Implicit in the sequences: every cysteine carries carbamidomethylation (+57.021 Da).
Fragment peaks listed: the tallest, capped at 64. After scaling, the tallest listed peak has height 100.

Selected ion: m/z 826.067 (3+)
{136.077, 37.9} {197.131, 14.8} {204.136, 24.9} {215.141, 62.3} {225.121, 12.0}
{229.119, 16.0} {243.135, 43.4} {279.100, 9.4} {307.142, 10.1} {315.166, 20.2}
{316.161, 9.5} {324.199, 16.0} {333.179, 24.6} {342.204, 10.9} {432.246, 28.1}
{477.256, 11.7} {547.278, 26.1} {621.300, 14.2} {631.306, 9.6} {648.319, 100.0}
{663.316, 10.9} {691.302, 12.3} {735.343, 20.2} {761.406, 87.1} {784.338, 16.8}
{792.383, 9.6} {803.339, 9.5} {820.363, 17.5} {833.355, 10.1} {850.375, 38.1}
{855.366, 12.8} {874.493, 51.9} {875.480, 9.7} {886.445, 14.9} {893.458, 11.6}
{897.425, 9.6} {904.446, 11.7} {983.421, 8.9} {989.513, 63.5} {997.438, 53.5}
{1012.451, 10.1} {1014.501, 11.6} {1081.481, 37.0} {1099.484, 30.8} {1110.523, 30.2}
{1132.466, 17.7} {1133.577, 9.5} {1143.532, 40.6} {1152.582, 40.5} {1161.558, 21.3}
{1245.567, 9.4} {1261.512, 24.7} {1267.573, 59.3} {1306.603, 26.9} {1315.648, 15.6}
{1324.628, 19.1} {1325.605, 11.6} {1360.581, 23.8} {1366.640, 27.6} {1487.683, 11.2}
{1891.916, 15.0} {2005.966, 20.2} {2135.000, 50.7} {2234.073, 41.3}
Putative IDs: {"(+42.01)-M(+15.99)FNPHVLDSPAVIFDNGSGLCK": "90%"}
Modifications: acetylation on the N-terminus and oxidation on M1 | Theoretical neutral mass: 2475.1563 Da | Cleavages seen: 11 of 21 | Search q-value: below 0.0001 | From protein: Actin related protein T2 (ACTRT2, A0A8D0S6Y1) | Order not shown by the fragments: M1-V6, P10-A11, G17-L20, C21-K22
Ion assignments: 307.142 is y2 +CK, 621.300 is y6, 735.343 is y7 +N, 850.375 is y8 +D, 997.438 is y9 +F, 1110.523 is y10 +I, 784.338 is b6, 897.425 is b7 +L, 1012.451 is b8 +D, 1099.484 is b9 +S, 1267.573 is b11 +PA, 1366.640 is b12 +V, 1081.481 is b9-H2O, 315.166 is GSGL internal

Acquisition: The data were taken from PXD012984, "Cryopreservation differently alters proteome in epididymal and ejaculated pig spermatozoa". The sample was prepared from Sus scrofa domesticus. The sample: material: spermatozoa. Protease: trypsin. Recorded on TripleTOF 5600.